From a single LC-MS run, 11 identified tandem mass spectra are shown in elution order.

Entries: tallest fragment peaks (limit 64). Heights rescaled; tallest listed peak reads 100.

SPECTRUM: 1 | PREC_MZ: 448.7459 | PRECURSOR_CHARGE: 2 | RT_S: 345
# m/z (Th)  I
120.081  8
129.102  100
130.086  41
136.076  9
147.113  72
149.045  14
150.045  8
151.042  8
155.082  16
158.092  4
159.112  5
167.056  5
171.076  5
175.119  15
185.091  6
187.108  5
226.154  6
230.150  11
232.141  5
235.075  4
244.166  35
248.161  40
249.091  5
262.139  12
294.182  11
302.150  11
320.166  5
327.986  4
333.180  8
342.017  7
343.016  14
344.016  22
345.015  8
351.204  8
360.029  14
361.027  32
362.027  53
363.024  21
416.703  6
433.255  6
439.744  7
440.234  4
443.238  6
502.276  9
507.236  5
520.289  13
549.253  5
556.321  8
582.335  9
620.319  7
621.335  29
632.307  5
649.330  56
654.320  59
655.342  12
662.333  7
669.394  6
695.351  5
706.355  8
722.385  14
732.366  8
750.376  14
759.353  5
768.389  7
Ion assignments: y1-H2O = 129.102 | y1-NH3 = 130.086 | imm Y = 136.076 | y1 = 147.113 | y2-H2O = 230.150 | y2 = 248.161 | b3 = 433.255 | prec-H2O++ = 439.744 | prec-NH3++ = 440.234 | b4-H2O = 502.276 | b4 = 520.289 | a5 = 621.335 | b5-NH3 = 632.307 | b5 = 649.330 | a6 = 722.385 | b6-H2O = 732.366 | b6 = 750.376
Ranking: {"RYLSETK": 0.99}
Mods: none; Formula: C39H65N11O13; Precursor error: +1.0 ppm; Bond coverage: 4 of 6; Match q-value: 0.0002; Neutral mass: 895.477 Da

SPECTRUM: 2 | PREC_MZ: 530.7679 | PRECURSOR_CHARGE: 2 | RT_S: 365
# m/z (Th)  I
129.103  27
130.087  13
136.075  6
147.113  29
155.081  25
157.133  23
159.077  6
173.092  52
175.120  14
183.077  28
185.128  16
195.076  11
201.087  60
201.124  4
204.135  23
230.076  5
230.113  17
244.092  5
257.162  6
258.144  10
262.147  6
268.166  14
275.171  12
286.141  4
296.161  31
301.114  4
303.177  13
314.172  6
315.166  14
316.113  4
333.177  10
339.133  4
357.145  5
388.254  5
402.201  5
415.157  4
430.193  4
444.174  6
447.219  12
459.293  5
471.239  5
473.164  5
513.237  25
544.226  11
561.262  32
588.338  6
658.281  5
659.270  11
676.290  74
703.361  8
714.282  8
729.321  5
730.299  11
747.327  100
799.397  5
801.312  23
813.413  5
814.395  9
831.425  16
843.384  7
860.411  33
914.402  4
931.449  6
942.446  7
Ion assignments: y1-H2O = 129.103 | y1-NH3 = 130.087 | y1 = 147.113 | b2 = 230.113 | y2-H2O = 257.162 | y2-NH3 = 258.144 | y2 = 275.171 | y3 = 388.254 | y4 = 459.293 | y8-H2O++ = 471.239 | y5 = 588.338 | y6 = 703.361 | y7-H2O = 813.413 | y7-NH3 = 814.395 | y7 = 831.425 | y8-NH3 = 942.446
Ranking: {"TQQDEAIQK": 0.90}
Mods: none; Formula: C43H73N13O18; Precursor error: +1.5 ppm; Bond coverage: 7 of 8; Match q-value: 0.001; Neutral mass: 1059.521 Da
Probably mixed in: EALADNNEGK, 2+, precursor 530.75. Ions: b2 = 201.087 | y2 = 204.135 | b3 = 314.172 | y3 = 333.177 | y4 = 447.219 | y5 = 561.262 | y6 = 676.290 | y7 = 747.327 | y8 = 860.411 | y9 = 931.449

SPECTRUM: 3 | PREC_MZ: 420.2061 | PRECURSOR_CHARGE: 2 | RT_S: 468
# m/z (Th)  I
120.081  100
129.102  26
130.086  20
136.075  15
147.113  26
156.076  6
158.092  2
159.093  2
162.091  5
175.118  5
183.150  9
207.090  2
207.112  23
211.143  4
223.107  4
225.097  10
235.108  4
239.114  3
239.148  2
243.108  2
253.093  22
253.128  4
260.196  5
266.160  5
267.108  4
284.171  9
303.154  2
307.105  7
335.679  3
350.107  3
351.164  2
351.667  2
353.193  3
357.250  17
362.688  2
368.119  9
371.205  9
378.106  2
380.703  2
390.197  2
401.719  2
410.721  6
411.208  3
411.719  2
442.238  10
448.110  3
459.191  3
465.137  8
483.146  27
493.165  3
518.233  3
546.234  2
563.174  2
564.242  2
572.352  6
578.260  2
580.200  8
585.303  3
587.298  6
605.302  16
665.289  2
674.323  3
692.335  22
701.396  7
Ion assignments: imm F = 120.081 | y1-H2O = 129.102 | y1-NH3 = 130.086 | imm Y = 136.075 | y1 = 147.113 | a2 = 207.112 | SH internal = 225.097 | b2 = 235.108 | y2-H2O = 266.160 | y2 = 284.171 | y5++ = 303.154 | y3-H2O = 353.193 | y3 = 371.205 | y4 = 442.238 | y5-H2O = 587.298 | y5 = 605.302 | y6-H2O = 674.323 | y6 = 692.335
Ranking: {"FSYASHK": 0.99}
Mods: none; Formula: C39H54N10O11; Precursor error: +0.4 ppm; Bond coverage: 6 of 6; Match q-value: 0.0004; Neutral mass: 838.398 Da
Probably mixed in: DHDDPLK, 2+, precursor 420.20. Ions: b2 = 253.093 | y2 = 260.196 | y3 = 357.250 | b3 = 368.119 | b4 = 483.146 | b5 = 580.200

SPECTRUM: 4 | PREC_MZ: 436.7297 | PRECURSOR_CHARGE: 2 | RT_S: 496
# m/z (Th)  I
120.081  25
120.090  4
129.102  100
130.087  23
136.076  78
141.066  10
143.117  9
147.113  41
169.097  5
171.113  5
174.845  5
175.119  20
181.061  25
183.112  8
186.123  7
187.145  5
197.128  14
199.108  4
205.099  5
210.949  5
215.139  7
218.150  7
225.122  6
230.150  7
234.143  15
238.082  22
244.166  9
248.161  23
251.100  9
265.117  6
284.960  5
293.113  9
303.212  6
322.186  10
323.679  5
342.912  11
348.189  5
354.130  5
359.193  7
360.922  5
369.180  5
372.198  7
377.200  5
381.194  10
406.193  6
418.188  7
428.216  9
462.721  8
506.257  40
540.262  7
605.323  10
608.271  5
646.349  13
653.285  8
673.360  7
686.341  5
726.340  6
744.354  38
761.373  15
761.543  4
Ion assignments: imm F = 120.081 | y1-H2O = 129.102 | y1-NH3 = 130.087 | imm Y = 136.076 | y1 = 147.113 | b2-NH3 = 169.097 | b2 = 186.123 | y2-H2O = 230.150 | y2 = 248.161 | y3-H2O = 359.193 | y3 = 377.200 | prec-NH3++ = 428.216 | y4 = 540.262 | b5-NH3 = 608.271 | b6 = 726.340 | y6 = 744.354
Ranking: {"KGFYETK": 0.99}
Mods: none; Formula: C41H61N9O12; Precursor error: +1.0 ppm; Bond coverage: 6 of 6; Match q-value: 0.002; Neutral mass: 871.445 Da

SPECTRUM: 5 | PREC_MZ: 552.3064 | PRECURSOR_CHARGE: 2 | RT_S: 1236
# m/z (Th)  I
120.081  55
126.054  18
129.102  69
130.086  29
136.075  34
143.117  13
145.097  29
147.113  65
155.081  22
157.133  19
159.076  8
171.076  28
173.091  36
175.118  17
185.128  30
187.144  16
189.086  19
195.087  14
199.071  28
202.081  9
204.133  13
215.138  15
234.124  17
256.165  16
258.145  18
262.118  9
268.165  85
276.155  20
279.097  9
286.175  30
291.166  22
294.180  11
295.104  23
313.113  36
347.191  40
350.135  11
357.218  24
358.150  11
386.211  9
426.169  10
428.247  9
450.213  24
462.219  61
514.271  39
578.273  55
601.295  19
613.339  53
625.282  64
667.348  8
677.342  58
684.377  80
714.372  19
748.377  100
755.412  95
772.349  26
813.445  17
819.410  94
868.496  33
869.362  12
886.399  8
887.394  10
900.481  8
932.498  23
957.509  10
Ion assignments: y1-H2O = 129.102 | y1-NH3 = 130.086 | y1 = 147.113 | y2 = 204.133 | y3 = 291.166 | b3 = 357.218 | b5 = 601.295 | b6 = 714.372 | b7 = 813.445 | b8 = 900.481 | b9 = 957.509
Ranking: {"SIREDIVSGK": 0.90}
Mods: none; Formula: C46H82N14O17; Precursor error: +0.0 ppm; Bond coverage: 6 of 9; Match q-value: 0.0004; Species: Arabidopsis thaliana; Neutral mass: 1102.598 Da
Probably mixed in: ATLAAVQQM[Oxidation]R, 2+, precursor 552.80. Ions: b2 = 173.091 | y1 = 175.118 | b3 = 286.175 | b5 = 428.247 | y3 = 450.213 | y4 = 578.273 | y5 = 677.342 | y6 = 748.377 | y7 = 819.410 | y8 = 932.498

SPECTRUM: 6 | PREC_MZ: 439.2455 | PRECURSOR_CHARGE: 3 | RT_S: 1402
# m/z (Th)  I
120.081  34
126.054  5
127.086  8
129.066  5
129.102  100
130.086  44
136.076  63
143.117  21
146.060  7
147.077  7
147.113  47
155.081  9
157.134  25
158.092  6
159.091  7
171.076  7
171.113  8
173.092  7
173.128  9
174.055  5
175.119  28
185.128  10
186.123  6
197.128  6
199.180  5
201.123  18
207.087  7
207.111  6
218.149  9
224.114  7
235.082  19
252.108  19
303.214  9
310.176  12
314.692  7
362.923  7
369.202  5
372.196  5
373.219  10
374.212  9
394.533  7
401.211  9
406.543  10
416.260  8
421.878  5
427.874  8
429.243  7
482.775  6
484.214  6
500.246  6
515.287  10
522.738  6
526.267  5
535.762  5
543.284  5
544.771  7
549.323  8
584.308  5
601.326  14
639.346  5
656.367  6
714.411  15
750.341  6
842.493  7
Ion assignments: a2 = 157.134 | y1-NH3 = 158.092 | y1 = 175.119 | b2 = 185.128 | y3 = 373.219 | b6-H2O = 584.308 | y5 = 601.326 | y6 = 714.411 | y7 = 842.493
Ranking: {"ALSSDKIVEPTR": 0.90}
Mods: none; Formula: C56H98N16O20; Precursor error: +0.3 ppm; Bond coverage: 6 of 11; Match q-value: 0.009; Neutral mass: 1314.715 Da

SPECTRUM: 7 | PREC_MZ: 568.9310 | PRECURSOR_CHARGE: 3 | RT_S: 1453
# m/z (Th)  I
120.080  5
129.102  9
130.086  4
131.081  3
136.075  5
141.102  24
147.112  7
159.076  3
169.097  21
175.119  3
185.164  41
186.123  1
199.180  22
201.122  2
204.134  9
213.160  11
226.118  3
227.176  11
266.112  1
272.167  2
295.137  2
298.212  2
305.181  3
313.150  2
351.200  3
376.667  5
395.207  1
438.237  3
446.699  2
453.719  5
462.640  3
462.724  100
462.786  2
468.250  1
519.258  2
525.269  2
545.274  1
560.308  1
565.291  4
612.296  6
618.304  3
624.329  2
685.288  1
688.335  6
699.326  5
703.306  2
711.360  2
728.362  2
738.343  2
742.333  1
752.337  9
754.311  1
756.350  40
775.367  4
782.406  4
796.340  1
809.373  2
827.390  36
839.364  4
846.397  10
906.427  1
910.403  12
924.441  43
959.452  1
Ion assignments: y1-H2O = 129.102 | y1-NH3 = 130.086 | a2 = 131.081 | imm Y = 136.075 | y1 = 147.112 | b2 = 159.076 | y2-H2O = 186.123 | y2 = 204.134 | y3 = 305.181 | y5 = 565.291 | y6 = 728.362
Ranking: {"TGGLM[Oxidation]KEEDYPYTGK": 0.90}
Mods: oxidation on M5; Formula: C74H113N17O27S; Precursor error: -0.0 ppm; Bond coverage: 6 of 14; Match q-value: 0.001; Neutral mass: 1703.771 Da

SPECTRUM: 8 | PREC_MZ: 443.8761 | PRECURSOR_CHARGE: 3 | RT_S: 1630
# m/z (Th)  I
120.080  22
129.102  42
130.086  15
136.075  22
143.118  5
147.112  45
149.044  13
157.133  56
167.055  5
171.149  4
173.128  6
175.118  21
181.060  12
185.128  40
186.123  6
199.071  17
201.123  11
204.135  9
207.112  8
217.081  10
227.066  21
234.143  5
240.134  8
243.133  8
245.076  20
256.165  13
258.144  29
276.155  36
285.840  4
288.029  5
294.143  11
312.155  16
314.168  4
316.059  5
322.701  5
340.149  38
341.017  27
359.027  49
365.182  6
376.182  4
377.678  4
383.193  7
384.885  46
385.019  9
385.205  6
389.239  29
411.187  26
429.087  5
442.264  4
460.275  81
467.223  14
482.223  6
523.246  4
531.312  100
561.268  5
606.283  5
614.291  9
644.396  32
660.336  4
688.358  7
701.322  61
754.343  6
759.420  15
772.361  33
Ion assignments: imm F = 120.080 | y1-H2O = 129.102 | y1-NH3 = 130.086 | imm Y = 136.075 | y1 = 147.112 | y2-H2O = 186.123 | y2 = 204.135 | y4 = 376.182 | y5 = 523.246 | b5 = 561.268 | b6 = 660.336
Ranking: {"DGKPYVM[Oxidation]FGDGK": 0.90}
Mods: oxidation on M7; Formula: C59H88N14O19S; Precursor error: -0.5 ppm; Bond coverage: 6 of 11; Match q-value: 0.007; Neutral mass: 1328.606 Da
Probably mixed in: EDLAALEK, 2+, precursor 444.74. Ions: b2 = 245.076 | y2 = 276.155 | y3 = 389.239 | y4 = 460.275 | y5 = 531.312 | y6 = 644.396 | y7 = 759.420

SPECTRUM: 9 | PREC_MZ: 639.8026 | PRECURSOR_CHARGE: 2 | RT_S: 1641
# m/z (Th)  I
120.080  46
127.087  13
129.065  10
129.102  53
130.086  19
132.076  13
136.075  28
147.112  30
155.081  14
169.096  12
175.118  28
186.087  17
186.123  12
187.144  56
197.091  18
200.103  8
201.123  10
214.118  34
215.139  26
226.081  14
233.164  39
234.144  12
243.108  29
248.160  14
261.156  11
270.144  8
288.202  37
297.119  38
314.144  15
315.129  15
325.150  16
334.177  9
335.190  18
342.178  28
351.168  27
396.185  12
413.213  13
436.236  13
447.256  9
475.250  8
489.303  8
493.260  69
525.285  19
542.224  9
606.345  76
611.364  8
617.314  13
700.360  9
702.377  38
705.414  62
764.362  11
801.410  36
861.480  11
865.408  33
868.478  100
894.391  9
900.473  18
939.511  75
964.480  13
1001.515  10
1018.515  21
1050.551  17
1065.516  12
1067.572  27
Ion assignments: y1 = 175.118 | y2 = 288.202 | b3-H2O = 297.119 | b3 = 315.129 | b4-H2O = 396.185 | y5 = 617.314 | y6-CH4SO = 700.360 | y6 = 764.362 | y7-CH4SO = 801.410 | y7 = 865.408 | y8-CH4SO = 900.473 | y8 = 964.480
Ranking: {"EGQVTM[Oxidation]DVDLR": 0.90}
Mods: oxidation on M6; Formula: C51H87N15O21S; Precursor error: -1.2 ppm; Bond coverage: 6 of 10; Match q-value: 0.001; Neutral mass: 1277.591 Da

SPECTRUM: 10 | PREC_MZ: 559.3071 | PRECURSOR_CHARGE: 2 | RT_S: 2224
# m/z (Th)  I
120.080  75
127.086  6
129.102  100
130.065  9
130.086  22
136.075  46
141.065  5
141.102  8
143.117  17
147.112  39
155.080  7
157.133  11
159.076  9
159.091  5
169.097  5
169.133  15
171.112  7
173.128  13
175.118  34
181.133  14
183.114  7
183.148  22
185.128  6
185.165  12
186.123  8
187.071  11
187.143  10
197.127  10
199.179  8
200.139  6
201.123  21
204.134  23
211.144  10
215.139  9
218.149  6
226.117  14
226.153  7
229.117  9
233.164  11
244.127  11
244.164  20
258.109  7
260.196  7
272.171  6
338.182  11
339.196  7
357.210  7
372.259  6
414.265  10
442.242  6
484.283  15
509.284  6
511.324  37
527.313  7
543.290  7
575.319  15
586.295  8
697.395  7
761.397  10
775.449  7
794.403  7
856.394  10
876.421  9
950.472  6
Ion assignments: y1-H2O = 129.102 | y1-NH3 = 130.086 | y1 = 147.112 | imm W = 159.091 | y2-H2O = 200.139 | y2-NH3 = 201.123 | y2 = 218.149 | b2-H2O = 226.117 | b2 = 244.127 | b3-H2O = 339.196 | b3 = 357.210 | y5-CH4SO = 511.324 | b4 = 543.290 | y5 = 575.319 | y6-CH4SO = 697.395 | y6 = 761.397
Ranking: {"DKLWPM[Oxidation]LAK": 0.98}
Mods: oxidation on M6; Formula: C52H84N12O13S; Precursor error: -0.5 ppm; Bond coverage: 5 of 8; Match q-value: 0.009; Species: Arabidopsis thaliana; Neutral mass: 1116.600 Da

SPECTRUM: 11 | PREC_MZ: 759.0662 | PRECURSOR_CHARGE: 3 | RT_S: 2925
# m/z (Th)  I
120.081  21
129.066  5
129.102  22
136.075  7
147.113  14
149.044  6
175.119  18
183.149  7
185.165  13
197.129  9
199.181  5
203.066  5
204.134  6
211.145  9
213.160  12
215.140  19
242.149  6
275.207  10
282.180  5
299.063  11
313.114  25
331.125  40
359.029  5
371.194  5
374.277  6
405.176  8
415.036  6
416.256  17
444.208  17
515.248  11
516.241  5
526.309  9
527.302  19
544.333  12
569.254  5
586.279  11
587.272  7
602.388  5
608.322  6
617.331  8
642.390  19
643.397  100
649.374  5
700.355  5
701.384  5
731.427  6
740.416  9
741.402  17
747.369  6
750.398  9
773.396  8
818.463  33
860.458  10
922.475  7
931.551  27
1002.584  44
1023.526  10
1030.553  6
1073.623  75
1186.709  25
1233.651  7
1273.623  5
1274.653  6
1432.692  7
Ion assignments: imm F = 120.081 | y1-H2O = 129.102 | y1 = 147.113 | a2 = 185.165 | b2 = 213.160 | y4 = 416.256 | b5 = 617.331 | y15++ = 773.396 | y14 = 1432.692
Ranking: {"VLFEQIIASEGDNSLKDPATK": 0.90}
Mods: none; Formula: C100H163N25O35; Precursor error: +1.1 ppm; Bond coverage: 6 of 20; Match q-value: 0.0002; Neutral mass: 2274.177 Da

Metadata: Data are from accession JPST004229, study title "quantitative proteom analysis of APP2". organism=Arabidopsis thaliana. The study examines how Rubisco large subunit (RbcL) in Arabidopsis is processed at its N-terminus by chloroplast aminopeptidases (MetAP1C, AMPP2) and the acetyltransferase GNAT7. It asks how disrupting this pathway affects Rubisco assembly, stimulation and stability. This dataset is a quantitative proteome analysis related to AMPP2. Protease: trypsin. Which instrument and fragmentation? Orbitrap Exploris 480 and HCD.